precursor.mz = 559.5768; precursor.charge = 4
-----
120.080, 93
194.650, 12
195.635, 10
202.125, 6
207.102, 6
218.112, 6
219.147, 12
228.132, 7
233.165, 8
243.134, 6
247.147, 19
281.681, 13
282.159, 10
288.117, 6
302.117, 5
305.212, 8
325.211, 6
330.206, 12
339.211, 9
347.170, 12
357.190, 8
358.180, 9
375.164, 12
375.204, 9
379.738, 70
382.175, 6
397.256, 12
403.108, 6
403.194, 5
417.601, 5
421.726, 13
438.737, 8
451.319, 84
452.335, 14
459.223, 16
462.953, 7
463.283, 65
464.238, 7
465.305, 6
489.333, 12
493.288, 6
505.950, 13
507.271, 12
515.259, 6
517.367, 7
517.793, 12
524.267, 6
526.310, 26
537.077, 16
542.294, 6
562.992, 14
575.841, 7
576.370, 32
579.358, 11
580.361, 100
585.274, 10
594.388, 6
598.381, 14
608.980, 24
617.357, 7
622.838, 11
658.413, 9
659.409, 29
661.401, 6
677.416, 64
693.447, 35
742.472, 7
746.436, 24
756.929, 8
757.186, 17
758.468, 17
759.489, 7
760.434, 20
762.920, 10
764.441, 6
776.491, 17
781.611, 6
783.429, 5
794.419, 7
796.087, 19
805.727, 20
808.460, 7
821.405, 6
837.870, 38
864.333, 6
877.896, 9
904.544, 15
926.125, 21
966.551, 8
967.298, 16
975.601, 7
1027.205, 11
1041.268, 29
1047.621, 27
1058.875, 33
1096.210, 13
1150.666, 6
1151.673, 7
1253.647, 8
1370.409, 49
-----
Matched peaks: Imm-F 120.08 | y2-18^2+ 281.68 | whole tag 305.21 | internal-VQF 375.20 | y1 451.32 | b2 463.28 | b3 576.37 | y2 580.36 | b4-18 659.41 | b4 677.42 | y3 693.45 | b5-18 758.47 | b5 776.49 | b6 904.54 | y6-18 966.55 | b8 1150.67 | b8 13C 1151.67
Hits:
1. [+304.2071]-SALTVQFVTGSFIEK[+304.2071] [0.99]
Chemical formula: C91[13C]14H169N19[15N]4O29
Precursor error: -1.2 ppm
Share of listed intensity explained: 37%
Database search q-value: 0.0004
Protein match: Ras-related protein Rap-2b (RAP2B, P61225)
Protein positions: 17-31
Taxon: Homo sapiens
Order not fixed by the main ion series: S1-A2, F7-V8, T9-F12

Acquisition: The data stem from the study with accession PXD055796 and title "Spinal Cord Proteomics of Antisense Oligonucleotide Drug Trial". Sampled organism(s): Homo sapiens. The sample: run type: fraction series; material: spinal cord tissue; extract: high-pH reversed-phase peptide fraction; fraction: 28. enzyme=trypsin. The mass spectrometer used was Orbitrap Astral, with HCD as the fragmentation method.